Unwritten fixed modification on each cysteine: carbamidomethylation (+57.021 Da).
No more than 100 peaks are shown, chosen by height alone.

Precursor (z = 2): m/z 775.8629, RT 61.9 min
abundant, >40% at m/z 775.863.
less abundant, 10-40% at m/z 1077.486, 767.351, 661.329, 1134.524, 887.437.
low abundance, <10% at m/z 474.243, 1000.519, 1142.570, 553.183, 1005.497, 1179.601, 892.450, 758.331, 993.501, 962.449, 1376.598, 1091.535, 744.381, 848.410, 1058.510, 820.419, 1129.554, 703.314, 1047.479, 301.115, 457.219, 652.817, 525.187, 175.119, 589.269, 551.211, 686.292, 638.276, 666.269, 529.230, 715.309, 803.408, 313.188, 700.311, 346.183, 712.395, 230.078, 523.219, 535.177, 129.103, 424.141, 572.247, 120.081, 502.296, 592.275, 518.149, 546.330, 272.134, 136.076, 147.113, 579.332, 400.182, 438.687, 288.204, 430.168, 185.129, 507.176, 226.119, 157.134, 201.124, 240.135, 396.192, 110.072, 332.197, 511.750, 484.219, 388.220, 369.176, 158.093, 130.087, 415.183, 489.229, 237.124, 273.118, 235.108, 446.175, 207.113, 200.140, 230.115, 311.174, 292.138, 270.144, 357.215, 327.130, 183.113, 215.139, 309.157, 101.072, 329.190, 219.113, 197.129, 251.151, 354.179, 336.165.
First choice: NDAVEIIANDQGNR with a sodium ion in place of a proton (+21.982 Da) (unlocalised)
How sure: 0.90
Source protein: Heat shock protein 70, putative (BN1205_021100, A0A0F7V4M1); Species: Toxoplasma gondii; Measured neutral mass: 1549.711 Da
Matched peaks: immonium Q (101.072), IA-CO internal (157.134), y1-NH3 (158.093), y1 (175.119), IA internal (185.129), b2 (230.078), y2-NH3 (272.134), a3 (273.118), b3 (301.115), y3 (346.183), b4 (400.182), y4-NH3 (457.219), y4 (474.243), b5 (551.211), y5-NH3 (572.247), y5 (589.269), y12-NH3 2+ (652.817), y12 2+ (661.329), y6-NH3 (686.292), y6 (703.314), precursor-NH3 2+ (767.351), precursor 2+ (775.863), a8 (820.419), b8 (848.410), y8 (887.437), b9 (962.449), y9 (1000.519), b10 (1077.486), y10-NH3 (1134.524), b13 (1376.598)

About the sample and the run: The study's record names Homo sapiens and Toxoplasma gondii RH. Sample conditions: strain: RH AP2XII-1 mAID / AP2XI-2 mAID; material: infected human foreskin fibroblast cells; genotype: AP2XII-1 and AP2XI-2 conditional double knockdown (auxin-inducible degron); treatment: indole-3-acetic acid (AP2 depletion); time: 48 h; medium: DMEM with 10% fetal bovine serum. Proteolysis: trypsin. Acquisition instrument: Q Exactive HF.